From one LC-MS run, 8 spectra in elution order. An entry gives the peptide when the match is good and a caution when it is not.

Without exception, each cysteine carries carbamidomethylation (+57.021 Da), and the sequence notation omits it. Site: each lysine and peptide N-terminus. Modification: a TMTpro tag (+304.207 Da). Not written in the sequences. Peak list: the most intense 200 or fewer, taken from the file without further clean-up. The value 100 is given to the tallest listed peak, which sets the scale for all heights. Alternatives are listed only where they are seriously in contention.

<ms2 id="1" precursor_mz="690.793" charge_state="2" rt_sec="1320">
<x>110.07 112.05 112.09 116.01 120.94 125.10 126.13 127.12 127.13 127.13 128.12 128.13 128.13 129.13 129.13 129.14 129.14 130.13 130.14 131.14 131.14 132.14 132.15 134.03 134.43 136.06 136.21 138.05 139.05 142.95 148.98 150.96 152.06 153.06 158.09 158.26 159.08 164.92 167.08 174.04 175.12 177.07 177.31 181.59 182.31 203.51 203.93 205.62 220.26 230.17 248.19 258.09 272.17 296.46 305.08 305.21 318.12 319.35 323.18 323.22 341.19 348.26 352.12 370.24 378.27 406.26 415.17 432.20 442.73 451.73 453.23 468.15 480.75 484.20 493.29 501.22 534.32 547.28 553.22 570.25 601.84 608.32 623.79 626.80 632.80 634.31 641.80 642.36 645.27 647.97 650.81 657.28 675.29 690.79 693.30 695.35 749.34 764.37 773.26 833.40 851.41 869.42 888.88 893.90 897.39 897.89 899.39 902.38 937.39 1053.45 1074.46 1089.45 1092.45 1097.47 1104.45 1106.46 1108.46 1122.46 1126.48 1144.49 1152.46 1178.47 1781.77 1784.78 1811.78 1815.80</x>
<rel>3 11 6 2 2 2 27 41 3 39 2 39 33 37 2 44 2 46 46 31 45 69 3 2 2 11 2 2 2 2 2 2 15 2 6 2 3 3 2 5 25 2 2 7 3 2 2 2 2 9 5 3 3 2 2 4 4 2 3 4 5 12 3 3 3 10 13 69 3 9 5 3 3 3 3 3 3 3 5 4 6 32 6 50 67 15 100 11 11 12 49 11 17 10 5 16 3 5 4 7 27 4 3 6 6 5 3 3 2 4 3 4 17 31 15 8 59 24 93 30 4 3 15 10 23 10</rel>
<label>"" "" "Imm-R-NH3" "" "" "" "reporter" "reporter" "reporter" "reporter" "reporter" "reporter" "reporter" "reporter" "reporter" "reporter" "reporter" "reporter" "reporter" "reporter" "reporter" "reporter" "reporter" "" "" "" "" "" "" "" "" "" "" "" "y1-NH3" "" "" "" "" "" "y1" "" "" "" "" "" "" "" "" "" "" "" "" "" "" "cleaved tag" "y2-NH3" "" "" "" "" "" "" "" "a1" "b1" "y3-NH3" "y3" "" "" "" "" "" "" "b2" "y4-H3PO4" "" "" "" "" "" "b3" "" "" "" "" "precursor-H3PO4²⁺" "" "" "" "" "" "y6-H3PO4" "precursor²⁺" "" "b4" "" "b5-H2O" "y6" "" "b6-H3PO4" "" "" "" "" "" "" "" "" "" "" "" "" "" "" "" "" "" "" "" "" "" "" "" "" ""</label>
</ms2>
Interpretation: TSDSSS[+79.9663]PCR
P(correct): 0.90
Could also be: TSDSS[+79.9663]SPCR - 0.10
Too few site-determining ions to place the modification firmly.

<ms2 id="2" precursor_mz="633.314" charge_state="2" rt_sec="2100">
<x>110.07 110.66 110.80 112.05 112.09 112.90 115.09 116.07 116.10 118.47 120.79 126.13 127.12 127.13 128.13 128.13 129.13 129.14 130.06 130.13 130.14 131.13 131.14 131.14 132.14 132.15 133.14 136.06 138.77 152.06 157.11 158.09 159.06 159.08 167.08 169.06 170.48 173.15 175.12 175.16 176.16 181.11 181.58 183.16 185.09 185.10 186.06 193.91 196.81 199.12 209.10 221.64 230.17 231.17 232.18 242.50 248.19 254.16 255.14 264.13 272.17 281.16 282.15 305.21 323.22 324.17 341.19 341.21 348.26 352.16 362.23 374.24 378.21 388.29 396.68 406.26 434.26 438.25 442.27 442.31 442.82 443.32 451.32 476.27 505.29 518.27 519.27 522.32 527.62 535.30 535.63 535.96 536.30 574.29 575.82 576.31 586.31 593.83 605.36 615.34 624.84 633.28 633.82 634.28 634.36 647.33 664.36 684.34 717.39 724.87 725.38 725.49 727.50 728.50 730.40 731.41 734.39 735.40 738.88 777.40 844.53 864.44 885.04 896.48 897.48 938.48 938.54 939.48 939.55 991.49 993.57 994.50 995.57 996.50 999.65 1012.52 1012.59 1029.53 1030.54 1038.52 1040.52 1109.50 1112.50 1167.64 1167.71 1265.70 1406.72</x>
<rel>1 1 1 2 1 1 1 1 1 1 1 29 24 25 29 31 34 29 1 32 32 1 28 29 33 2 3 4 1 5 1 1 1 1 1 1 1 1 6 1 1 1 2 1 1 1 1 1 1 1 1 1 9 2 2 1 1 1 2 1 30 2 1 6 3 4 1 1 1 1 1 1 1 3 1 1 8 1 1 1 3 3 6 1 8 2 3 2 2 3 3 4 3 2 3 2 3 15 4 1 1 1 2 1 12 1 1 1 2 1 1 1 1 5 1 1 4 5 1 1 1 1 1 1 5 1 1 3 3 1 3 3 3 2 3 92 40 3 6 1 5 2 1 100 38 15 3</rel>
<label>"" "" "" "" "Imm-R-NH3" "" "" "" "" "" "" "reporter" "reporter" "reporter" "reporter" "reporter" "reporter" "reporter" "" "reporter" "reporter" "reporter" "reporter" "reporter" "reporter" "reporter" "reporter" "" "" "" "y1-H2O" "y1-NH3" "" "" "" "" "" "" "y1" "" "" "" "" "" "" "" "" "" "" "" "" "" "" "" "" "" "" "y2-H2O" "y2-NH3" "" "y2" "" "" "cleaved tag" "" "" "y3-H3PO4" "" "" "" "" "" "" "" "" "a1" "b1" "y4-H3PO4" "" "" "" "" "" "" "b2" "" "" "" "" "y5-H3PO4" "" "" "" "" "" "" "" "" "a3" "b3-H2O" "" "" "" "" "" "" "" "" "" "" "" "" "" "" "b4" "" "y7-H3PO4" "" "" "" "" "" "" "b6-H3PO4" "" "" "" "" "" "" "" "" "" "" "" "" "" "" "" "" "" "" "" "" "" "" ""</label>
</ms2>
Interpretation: EAQPPS[+79.9663]PR
P(correct): 0.90
Could also be: none found

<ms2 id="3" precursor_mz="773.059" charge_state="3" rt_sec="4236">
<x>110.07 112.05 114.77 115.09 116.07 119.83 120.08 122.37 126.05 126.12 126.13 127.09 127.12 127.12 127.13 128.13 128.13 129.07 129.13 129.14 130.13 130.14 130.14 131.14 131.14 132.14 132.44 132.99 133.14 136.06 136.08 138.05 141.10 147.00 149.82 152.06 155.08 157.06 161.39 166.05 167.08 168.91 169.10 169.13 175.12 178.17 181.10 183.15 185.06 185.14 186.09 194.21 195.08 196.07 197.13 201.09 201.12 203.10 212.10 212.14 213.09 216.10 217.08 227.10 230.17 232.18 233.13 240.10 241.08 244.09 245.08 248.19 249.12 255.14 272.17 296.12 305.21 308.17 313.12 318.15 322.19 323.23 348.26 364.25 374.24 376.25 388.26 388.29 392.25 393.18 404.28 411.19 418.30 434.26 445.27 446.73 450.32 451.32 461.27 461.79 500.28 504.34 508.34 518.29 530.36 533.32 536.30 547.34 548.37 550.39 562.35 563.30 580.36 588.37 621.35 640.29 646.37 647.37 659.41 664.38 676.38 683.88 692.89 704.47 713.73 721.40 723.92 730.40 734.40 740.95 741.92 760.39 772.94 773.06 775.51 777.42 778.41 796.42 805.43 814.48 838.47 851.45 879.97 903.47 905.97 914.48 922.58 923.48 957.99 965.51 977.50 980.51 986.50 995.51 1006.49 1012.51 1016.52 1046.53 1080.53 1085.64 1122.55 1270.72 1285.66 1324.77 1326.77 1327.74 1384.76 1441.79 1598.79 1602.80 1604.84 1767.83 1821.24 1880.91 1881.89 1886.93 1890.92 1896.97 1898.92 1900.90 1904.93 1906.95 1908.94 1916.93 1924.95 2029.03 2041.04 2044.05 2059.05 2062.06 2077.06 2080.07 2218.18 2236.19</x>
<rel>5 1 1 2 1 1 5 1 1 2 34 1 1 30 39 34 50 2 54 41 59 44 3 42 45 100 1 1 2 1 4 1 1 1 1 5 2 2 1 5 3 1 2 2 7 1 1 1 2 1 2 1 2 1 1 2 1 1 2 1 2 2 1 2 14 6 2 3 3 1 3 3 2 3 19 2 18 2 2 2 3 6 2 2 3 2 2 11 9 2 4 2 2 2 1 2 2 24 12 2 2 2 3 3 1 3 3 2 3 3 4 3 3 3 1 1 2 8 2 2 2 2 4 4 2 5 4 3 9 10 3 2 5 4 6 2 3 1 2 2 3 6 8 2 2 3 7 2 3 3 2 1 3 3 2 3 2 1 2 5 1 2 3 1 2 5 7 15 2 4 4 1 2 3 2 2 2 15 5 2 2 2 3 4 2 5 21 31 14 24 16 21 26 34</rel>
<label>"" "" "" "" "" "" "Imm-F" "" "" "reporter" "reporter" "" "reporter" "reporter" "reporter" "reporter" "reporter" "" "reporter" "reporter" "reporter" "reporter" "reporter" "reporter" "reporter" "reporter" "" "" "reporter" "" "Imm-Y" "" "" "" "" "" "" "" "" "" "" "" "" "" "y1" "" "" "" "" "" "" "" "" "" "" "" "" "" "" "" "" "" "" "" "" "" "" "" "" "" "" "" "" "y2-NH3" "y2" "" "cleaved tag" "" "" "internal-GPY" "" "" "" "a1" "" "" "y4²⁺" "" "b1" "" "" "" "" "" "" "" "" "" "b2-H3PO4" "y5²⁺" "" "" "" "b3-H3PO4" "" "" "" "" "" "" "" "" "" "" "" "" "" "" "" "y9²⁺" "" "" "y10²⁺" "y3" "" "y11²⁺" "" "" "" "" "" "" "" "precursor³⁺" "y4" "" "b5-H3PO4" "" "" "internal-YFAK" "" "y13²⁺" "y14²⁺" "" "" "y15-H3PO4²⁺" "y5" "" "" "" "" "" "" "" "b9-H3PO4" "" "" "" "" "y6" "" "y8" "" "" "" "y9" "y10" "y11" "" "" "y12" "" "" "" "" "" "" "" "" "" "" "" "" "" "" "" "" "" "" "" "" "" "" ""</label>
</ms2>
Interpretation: SS[+79.9663]GPYGGGGQYFAKPR
P(correct): 0.98
Could also be: none found

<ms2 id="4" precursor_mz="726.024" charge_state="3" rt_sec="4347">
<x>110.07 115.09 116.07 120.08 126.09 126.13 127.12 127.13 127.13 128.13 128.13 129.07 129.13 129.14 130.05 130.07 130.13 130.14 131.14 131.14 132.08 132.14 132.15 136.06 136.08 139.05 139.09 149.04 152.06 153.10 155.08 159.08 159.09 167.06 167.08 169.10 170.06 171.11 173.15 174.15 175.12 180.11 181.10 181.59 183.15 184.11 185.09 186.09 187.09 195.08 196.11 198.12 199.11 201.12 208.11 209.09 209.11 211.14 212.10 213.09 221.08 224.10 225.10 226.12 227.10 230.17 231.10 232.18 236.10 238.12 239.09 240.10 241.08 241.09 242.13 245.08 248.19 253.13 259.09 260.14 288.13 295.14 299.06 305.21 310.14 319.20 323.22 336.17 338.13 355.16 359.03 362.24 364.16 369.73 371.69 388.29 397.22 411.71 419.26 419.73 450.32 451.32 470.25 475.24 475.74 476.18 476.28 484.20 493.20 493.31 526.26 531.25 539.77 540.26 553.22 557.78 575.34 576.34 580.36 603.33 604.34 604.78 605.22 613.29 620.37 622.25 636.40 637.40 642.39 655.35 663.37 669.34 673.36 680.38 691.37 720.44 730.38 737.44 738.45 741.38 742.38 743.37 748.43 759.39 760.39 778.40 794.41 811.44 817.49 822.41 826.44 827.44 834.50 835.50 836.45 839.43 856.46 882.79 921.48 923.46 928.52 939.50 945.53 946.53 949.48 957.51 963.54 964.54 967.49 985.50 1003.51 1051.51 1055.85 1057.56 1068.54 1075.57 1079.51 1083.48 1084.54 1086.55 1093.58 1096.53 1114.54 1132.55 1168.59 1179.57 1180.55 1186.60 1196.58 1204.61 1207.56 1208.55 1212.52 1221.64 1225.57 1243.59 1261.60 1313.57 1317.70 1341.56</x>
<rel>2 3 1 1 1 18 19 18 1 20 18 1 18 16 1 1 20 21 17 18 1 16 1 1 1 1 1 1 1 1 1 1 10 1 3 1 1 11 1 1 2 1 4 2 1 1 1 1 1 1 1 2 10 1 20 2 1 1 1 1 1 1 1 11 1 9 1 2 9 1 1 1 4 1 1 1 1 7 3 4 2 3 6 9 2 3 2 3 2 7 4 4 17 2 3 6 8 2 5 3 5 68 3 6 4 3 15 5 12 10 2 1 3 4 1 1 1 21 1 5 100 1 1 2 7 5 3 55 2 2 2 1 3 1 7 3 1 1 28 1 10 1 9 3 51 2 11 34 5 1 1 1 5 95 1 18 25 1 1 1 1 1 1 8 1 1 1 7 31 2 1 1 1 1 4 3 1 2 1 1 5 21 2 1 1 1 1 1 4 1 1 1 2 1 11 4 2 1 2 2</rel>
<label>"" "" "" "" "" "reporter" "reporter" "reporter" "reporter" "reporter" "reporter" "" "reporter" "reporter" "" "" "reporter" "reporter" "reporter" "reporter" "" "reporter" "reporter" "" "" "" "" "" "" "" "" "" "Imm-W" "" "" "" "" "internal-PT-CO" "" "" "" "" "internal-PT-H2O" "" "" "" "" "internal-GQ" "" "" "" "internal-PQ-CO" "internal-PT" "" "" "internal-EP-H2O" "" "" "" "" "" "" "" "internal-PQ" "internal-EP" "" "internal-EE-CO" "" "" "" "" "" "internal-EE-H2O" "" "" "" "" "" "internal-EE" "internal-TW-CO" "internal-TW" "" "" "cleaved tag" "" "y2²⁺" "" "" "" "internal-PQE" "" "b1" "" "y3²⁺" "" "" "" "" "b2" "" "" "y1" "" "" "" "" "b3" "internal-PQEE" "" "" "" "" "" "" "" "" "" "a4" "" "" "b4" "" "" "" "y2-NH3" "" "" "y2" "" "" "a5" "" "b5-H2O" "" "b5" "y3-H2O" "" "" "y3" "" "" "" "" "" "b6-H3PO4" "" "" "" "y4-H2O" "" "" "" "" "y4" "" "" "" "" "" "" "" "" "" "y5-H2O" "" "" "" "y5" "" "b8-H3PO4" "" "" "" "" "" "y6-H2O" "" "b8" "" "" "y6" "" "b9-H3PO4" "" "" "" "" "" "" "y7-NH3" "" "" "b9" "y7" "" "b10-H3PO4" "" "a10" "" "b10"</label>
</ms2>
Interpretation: GGGQSS[+79.9663]PQEEPTWK
P(correct): 0.99
Could also be: none found

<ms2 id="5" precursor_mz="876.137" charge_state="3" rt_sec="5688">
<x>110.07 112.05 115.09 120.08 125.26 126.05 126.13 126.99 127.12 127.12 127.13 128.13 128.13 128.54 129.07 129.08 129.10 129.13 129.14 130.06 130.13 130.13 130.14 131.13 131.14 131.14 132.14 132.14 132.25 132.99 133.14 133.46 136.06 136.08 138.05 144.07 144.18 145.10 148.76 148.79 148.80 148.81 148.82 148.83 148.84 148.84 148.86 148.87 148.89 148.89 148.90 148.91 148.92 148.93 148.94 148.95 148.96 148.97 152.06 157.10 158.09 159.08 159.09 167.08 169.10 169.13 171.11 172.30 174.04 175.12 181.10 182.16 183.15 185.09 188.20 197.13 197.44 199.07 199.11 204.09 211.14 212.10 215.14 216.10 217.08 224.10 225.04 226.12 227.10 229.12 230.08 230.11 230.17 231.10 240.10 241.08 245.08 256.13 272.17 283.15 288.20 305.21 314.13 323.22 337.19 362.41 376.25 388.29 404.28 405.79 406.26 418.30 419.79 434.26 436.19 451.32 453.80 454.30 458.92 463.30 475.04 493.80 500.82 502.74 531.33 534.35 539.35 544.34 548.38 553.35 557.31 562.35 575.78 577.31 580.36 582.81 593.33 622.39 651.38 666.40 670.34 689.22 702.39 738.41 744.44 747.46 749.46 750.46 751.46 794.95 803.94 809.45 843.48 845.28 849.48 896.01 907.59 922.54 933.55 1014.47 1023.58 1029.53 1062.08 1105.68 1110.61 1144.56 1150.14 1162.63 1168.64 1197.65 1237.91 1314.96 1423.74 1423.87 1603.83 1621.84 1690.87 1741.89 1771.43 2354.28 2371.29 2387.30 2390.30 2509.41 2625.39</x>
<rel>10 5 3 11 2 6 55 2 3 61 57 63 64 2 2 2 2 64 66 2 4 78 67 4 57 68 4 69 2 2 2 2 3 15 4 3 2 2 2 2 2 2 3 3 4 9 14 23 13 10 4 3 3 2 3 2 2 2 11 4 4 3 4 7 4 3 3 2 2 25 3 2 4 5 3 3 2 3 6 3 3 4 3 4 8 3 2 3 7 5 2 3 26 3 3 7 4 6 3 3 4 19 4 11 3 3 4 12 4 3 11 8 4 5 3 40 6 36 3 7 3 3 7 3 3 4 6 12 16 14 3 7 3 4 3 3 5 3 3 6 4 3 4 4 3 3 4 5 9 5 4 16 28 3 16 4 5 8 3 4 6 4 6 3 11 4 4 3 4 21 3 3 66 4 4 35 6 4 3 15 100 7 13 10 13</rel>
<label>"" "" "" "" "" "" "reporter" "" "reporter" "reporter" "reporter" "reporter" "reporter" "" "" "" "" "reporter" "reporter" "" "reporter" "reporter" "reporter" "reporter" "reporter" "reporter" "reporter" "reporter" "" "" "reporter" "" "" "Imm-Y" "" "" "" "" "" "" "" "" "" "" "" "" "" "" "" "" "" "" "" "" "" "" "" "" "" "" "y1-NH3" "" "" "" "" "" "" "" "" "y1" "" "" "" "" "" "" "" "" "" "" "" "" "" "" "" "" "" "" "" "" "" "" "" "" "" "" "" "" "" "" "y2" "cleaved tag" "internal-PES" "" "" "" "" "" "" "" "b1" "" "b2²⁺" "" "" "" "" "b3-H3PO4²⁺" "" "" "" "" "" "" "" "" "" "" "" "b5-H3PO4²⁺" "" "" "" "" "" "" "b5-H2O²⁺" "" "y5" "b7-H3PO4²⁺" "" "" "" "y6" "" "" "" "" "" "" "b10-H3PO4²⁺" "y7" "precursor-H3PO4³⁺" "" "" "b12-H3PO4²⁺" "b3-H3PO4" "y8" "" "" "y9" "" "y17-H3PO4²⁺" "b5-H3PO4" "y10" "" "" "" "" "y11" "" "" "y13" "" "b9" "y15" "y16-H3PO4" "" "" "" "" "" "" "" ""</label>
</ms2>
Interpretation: TKS[+79.9663]PTPESSTIASYVTLR
P(correct): 0.95
Could also be: none found

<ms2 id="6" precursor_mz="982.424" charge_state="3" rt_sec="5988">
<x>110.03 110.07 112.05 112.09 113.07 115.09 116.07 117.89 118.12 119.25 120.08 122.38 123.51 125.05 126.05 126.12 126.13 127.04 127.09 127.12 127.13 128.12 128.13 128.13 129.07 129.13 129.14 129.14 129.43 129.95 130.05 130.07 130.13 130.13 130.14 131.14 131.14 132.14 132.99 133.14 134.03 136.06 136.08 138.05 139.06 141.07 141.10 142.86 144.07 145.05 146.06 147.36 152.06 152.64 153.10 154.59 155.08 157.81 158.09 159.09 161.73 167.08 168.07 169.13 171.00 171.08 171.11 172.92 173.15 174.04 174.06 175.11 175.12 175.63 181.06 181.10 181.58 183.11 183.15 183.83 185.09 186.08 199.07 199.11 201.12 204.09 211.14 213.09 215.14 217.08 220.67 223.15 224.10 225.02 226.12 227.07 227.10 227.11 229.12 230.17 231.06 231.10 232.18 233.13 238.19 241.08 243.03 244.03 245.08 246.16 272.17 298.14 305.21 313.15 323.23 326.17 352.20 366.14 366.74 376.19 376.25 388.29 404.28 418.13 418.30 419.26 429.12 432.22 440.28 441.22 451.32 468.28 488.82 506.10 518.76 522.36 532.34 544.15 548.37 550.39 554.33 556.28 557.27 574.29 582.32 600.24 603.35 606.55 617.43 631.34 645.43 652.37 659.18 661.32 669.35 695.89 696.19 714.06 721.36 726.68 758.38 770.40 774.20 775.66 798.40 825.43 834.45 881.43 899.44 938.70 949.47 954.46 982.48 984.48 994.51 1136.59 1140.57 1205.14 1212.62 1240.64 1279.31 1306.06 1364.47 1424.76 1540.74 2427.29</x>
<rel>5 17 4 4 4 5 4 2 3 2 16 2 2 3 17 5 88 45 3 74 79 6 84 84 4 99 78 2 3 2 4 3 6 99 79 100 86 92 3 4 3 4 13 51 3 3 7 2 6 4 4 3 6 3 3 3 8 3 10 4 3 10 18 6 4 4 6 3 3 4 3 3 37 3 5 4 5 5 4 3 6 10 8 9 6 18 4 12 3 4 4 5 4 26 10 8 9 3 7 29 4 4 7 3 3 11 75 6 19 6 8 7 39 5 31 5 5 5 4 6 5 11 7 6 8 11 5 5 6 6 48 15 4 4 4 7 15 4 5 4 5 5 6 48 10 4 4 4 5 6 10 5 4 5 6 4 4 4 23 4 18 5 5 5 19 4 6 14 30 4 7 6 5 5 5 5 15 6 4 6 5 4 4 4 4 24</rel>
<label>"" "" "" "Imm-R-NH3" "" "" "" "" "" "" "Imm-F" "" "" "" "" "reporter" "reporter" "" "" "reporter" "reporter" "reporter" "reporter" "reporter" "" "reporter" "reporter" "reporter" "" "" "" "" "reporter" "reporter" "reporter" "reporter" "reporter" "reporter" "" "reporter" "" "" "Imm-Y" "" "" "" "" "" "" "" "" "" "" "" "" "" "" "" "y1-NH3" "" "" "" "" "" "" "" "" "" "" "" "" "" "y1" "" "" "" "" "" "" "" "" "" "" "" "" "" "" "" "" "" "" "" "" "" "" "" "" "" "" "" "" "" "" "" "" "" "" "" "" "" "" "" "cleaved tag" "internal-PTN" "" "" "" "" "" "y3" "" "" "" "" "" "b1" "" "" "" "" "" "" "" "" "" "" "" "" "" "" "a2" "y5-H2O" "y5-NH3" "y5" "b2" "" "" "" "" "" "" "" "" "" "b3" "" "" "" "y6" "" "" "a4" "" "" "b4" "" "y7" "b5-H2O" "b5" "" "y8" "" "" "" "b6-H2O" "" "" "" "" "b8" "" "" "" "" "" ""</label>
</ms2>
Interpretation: NYSETIEVDDS[+79.9663]DEDDIFPTNSR
P(correct): 0.90
Could also be: NYSET[+79.9663]IEVDDSDEDDIFPTNSR - 0.05
Too few site-determining ions to place the modification firmly.

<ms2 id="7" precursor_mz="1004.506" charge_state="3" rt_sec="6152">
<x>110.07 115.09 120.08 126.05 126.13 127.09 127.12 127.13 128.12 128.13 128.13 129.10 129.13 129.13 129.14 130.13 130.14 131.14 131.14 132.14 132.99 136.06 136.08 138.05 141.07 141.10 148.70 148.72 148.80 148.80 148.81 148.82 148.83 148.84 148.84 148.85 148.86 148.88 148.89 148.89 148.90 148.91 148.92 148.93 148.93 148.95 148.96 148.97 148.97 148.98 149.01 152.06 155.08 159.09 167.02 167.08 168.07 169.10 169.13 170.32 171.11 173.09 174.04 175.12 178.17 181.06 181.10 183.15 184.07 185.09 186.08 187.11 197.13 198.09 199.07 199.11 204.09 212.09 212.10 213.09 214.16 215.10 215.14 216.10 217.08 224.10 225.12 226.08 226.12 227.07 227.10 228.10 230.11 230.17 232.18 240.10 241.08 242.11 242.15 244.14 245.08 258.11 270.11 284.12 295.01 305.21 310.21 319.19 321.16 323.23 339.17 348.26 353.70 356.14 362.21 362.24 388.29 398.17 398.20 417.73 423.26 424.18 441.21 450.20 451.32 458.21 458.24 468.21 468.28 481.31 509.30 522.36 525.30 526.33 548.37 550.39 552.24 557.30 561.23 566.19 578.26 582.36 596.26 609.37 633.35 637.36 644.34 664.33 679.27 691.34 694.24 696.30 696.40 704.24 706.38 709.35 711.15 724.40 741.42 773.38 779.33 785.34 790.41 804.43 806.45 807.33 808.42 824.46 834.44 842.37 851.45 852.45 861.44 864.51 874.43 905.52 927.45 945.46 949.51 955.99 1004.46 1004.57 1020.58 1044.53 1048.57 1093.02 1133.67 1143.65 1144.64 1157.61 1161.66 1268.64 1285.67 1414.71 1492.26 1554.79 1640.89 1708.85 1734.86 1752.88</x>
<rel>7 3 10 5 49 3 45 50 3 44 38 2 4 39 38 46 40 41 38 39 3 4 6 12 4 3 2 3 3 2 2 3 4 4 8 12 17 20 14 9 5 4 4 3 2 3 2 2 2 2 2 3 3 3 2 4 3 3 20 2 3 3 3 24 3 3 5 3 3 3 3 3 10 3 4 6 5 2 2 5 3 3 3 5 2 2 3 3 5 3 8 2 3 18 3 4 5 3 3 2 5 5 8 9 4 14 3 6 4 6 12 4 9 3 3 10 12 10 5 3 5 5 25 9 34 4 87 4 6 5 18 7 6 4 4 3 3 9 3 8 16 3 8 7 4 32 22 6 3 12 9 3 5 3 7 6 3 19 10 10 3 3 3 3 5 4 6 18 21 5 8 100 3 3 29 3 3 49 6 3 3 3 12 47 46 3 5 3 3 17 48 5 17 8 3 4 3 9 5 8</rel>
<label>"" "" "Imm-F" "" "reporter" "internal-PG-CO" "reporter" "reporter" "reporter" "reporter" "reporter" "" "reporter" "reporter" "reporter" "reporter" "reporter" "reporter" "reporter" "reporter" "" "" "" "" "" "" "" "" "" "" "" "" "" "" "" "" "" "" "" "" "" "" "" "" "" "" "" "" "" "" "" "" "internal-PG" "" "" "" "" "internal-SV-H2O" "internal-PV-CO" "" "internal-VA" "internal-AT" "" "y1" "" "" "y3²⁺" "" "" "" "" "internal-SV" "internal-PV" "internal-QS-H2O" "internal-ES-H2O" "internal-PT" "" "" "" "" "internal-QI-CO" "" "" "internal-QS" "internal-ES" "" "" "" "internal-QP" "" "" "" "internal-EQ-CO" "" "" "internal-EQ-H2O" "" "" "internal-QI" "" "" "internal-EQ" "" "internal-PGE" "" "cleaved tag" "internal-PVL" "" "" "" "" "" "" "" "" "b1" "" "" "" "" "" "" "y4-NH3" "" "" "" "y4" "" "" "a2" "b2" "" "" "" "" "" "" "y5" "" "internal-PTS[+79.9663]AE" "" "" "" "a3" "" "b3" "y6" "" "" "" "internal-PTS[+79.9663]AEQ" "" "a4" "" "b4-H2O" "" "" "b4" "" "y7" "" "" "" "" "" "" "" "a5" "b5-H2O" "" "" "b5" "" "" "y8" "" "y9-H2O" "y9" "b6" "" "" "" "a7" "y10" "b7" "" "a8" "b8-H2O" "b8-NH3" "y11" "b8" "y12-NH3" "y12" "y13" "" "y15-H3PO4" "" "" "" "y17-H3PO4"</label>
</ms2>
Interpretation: GFQSQPVLPTS[+79.9663]AEQIVATESVPGER
P(correct): 0.70
Could also be: GFQSQPVLPT[+79.9663]SAEQIVATESVPGER - 0.30
Too few site-determining ions to place the modification firmly.

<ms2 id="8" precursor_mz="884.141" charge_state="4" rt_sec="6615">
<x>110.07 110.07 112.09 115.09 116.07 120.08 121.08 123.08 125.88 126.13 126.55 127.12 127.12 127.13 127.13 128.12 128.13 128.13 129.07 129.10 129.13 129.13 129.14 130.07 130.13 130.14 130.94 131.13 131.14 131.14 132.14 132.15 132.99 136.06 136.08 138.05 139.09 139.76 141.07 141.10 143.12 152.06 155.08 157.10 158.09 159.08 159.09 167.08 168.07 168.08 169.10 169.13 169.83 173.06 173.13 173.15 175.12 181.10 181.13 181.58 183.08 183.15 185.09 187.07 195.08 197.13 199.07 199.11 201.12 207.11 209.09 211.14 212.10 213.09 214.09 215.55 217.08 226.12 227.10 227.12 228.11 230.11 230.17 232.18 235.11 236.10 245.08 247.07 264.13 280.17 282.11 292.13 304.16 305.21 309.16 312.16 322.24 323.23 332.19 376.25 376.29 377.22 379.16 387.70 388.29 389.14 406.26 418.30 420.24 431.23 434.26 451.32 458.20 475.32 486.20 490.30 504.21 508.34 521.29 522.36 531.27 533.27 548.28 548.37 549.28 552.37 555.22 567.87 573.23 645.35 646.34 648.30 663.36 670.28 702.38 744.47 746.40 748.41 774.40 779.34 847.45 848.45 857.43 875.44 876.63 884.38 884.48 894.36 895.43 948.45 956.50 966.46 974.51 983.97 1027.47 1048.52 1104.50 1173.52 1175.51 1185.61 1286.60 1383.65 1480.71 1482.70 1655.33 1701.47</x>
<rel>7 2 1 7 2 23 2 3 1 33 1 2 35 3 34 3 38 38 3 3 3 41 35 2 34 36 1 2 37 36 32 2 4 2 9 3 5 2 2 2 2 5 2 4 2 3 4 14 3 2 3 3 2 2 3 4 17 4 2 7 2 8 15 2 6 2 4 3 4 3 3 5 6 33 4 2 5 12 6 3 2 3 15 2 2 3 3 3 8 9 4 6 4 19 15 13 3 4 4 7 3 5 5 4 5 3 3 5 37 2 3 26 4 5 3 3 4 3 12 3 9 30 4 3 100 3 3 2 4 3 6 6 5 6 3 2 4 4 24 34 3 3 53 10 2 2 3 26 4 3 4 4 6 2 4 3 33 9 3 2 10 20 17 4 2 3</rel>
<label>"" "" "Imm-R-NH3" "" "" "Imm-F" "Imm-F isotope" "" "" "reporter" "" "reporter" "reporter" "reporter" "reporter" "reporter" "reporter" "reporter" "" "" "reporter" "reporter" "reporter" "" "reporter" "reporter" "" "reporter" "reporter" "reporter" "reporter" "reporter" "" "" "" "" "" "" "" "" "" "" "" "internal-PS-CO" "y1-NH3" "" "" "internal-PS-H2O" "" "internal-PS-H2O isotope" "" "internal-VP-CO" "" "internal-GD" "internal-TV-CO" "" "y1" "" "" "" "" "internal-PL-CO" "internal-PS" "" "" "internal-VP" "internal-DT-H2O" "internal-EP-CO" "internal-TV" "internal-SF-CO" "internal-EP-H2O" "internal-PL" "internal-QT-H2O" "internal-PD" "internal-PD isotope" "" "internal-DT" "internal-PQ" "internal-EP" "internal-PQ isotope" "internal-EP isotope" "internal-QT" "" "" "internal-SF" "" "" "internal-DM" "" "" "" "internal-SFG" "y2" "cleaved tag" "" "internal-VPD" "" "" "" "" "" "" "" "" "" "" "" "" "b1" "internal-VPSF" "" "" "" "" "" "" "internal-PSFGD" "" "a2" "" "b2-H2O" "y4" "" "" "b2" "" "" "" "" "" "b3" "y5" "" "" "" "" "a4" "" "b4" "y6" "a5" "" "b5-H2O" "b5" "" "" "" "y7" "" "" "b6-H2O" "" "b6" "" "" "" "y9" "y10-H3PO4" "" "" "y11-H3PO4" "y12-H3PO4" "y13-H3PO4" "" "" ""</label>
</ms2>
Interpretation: DEPQTVPDVPSFGDS[+79.9663]PPLS[+79.9663]PIDMDTQER
P(correct): 0.75
Could also be: DEPQTVPDVPS[+79.9663]FGDSPPLS[+79.9663]PIDMDTQER - 0.25
Too few site-determining ions to place the modification firmly.

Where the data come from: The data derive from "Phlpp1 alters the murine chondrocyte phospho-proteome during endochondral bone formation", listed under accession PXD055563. The material is from Mus musculus. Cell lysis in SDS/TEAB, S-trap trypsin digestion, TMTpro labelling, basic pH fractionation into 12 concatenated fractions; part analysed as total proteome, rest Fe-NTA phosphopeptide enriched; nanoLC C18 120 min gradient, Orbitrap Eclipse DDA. Sample conditions: material: chondrocytes; extract: phosphopeptide enriched (Fe-NTA); fraction: 05. The proteins were cleaved with trypsin.